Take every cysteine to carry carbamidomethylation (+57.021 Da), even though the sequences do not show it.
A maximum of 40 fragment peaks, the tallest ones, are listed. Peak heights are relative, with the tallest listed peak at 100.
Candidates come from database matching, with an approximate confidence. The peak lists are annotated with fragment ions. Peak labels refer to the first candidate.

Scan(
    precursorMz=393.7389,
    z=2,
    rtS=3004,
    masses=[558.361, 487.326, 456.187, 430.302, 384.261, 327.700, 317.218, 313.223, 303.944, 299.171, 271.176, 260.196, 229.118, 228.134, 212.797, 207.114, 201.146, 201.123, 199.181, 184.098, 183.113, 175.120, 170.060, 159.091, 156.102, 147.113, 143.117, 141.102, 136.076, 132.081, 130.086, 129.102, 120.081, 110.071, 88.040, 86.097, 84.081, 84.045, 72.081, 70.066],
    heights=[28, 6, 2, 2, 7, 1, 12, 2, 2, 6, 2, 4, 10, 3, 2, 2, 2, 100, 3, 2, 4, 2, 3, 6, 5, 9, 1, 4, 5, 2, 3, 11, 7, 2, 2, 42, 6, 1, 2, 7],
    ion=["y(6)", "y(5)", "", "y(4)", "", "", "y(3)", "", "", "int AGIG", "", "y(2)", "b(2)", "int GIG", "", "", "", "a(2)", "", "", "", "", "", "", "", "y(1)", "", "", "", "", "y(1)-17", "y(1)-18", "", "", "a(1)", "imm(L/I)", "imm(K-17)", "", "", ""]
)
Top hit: DIAGIGLK
Certainty: 0.99
Modified residues: none; Formula: C35H63N9O11; Precursor error: -1.8 ppm; Share of listed intensity explained: 76%; Cleavages seen: 6 of 7; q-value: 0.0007; Organism: Mus musculus; Observed mass: 785.463 Da; Residues the ladder does not order: D1-I2

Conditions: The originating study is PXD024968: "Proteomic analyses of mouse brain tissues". Sample species: Mus musculus. Protein digestion was performed with trypsin. Spectra from Q Exactive HF, fragmentation method HCD.